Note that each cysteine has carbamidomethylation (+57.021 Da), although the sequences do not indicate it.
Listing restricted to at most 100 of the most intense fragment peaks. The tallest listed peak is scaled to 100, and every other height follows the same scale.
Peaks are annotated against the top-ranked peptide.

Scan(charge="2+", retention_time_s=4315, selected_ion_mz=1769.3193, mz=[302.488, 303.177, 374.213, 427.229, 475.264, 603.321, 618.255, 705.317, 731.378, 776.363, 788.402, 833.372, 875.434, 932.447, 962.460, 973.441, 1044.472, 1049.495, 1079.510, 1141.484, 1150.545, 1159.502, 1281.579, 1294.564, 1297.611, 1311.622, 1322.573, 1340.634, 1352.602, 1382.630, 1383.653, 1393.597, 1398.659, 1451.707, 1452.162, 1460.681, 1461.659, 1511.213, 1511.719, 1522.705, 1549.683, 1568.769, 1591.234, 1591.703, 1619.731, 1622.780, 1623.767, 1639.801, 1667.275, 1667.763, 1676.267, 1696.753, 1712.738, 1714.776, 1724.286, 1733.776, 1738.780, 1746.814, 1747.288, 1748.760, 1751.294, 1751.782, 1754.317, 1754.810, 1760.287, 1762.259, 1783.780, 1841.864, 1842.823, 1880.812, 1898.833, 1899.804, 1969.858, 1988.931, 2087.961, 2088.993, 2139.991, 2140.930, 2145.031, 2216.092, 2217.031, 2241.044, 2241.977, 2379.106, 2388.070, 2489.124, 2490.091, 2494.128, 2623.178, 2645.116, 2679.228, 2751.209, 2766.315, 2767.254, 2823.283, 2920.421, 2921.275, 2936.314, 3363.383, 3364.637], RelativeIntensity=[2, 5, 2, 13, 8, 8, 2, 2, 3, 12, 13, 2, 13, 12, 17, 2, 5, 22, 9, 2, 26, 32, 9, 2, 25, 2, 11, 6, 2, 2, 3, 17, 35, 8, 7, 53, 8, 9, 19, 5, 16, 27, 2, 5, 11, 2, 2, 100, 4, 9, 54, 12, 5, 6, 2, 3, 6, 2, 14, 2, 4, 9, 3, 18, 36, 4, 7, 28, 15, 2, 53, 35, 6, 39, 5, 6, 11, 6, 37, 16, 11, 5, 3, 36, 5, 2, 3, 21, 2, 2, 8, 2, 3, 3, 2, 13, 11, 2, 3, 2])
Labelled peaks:
- y2 +QR, 303.177
- y3 +A, 374.213
- y4 +T, 475.264
- y5 +Q, 603.321
- y6 +Q, 731.378
- y7 +G, 788.402
- y8 +S, 875.434
- y9 +S, 962.460
- y10 +S, 1049.495
- y11 +T, 1150.545
- y12 +F, 1297.611
- y13 +T, 1398.659
- y14 +L, 1511.719
- y15 +G, 1568.769
- y16 +A, 1639.801
- y17 +D, 1754.810
- y18 +S, 1841.864
- y19 +F, 1988.931
- y20 +V, 2087.961
- y21 +G, 2145.031
- y22 +A, 2216.092
- y23 +Y, 2379.106
- y24 +D, 2494.128
- y25++ +K, 1311.622
- y26 +G, 2679.228
- y27 +S, 2766.315
- y27++, 1383.653
- y28 +G, 2823.283
- y29 +P, 2920.421
- y29++, 1460.681
- y30++ +T, 1511.213
- y31++ +C, 1591.234
- y32++ +G, 1619.731
- y33++ +I, 1676.267
- y34++ +D, 1733.776
- b6, 618.255
- b11, 1044.472
- b12 +D, 1159.502
- b13 +Y, 1322.573
- b14 +A, 1393.597
- b16 +GV, 1549.683
- b17 +F, 1696.753
- b18 +S, 1783.780
- b19 +D, 1898.833
- b20 +A, 1969.858
- b22 +GL, 2139.991
- b23 +T, 2241.044
- b24 +F, 2388.070
- b25 +T, 2489.124
- y16-NH3, 1622.780
- y29-H2O++, 1451.707
- y29-NH3++, 1452.162
- y33-H2O++, 1667.275
- y33-NH3++, 1667.763
- b12-H2O, 1141.484
- b19-H2O, 1880.812
- a13, 1294.564
- prec-H2O++, 1760.287
- internal-PGSGK, 427.229
Call: ADIGCTPGSGKDYAGVFSDAGLTFTSSSGQQTAQR
Assignment confidence: high
Runners-up: none found
Modified residues: only the fixed ones | Error: +3.6 ppm | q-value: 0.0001 | Source protein: Complement C3 (C3, P01024) | Protein positions: 623-657 | Organism: Homo sapiens | Observed mass: 3536.624 Da | Order not shown by the fragments: Q34-R35

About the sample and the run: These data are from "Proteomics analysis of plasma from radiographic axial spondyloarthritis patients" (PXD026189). In terms of species, the sample is from Homo sapiens. Recorded for this sample: material: depleted plasma; time: baseline; treatment: none (pre-treatment); clinical group: axial spondyloarthritis, responder. The proteins underwent trypsin digestion. Measurements were performed with Q Exactive HF as the instrument.